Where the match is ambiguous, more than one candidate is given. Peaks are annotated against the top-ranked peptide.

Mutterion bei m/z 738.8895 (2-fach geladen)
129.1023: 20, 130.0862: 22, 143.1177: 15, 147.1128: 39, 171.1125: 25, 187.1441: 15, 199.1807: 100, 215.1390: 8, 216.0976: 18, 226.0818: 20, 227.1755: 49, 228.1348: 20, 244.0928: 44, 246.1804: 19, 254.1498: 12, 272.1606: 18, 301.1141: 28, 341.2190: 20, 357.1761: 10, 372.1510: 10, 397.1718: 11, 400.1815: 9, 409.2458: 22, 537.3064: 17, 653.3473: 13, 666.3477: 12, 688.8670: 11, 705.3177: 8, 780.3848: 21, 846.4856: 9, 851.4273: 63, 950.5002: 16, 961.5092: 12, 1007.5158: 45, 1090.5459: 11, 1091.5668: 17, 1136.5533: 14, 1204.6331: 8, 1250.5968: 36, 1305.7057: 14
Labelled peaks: 147.1128 is y(1), 246.1804 is y(2), 409.2458 is y(3), 537.3064 is y(4), 666.3477 is y(5), 780.3848 is y(6), 851.4273 is y(7), 950.5002 is y(8), 1007.5158 is y(9), 1136.5533 is y(10), 1250.5968 is y(11), 227.1755 is b(2), 341.2190 is b(3), 129.1023 is y(1)-18, 130.0862 is y(1)-17, 199.1807 is a(2), 143.1177 is internal-VA-28, 171.1125 is internal-VA, 216.0976 is internal-NE-28, 226.0818 is internal-NE-18, 228.1348 is internal-LN, 244.0928 is internal-NE, 301.1141 is internal-NEG, 357.1761 is internal-LNE, 372.1510 is internal-NEQ, 400.1815 is internal-NEGV
Top hit: ILNEGVANEQYVK
Confidence: 0.99
Modifications: none
Theoretical neutral mass: 1475.7620 Da
Error: +1.7 ppm
Backbone bonds with an ion: 11 of 12
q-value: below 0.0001
From protein: 2-oxoglutarate dehydrogenase, mitochondrial (ogdh-1, O61199)
Species: Caenorhabditis elegans

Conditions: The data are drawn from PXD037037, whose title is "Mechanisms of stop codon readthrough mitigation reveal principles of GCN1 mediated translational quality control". Species in the dataset: Caenorhabditis elegans and Homo sapiens. Protease for the digest: trypsin. Run on Q Exactive HF, fragmented with HCD.